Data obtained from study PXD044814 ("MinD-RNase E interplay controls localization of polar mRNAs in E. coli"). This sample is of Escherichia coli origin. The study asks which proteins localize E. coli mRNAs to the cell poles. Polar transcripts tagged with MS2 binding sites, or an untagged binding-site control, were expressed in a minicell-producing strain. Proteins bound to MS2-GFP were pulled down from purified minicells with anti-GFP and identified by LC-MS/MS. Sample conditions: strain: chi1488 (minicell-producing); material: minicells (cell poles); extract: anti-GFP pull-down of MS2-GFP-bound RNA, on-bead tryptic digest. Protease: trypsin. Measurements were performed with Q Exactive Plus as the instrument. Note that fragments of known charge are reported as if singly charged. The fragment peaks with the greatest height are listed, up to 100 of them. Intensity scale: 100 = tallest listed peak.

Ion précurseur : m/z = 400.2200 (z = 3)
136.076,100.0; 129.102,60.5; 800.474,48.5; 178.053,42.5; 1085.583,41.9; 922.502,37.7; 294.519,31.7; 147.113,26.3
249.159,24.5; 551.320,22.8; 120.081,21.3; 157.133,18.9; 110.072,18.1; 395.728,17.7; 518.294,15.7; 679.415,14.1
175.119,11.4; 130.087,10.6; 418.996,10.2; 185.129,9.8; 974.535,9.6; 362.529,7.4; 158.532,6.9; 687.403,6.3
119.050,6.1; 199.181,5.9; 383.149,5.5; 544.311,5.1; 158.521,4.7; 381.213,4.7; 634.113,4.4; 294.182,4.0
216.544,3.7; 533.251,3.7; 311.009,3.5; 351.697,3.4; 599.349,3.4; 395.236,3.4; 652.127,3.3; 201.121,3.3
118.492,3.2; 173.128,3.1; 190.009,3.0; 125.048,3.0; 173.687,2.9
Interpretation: YLDQKGISFK (0.99)
Modified residues: none
Elemental formula: C56H87N13O16
Calculated mass: 1197.6394 Da
Precursor error: -1.0 ppm
Share of listed intensity explained: 52%
Bond coverage: 7 of 9
Precursor neutral mass: 1197.638 Da
Residues whose order the peaks leave open: D3-Q4, G6-I7
Marked peaks:
- 120.081: imm F
- 129.102: y1-18
- 130.087: y1-17
- 136.076: imm Y
- 147.113: y1
- 249.159: a2
- 294.182: y2
- 381.213: y3
- 395.236: y7-18^2+
- 395.728: y7-17^2+
- 518.294: y9^2+
- 551.320: y5
- 679.415: y6
- 922.502: y8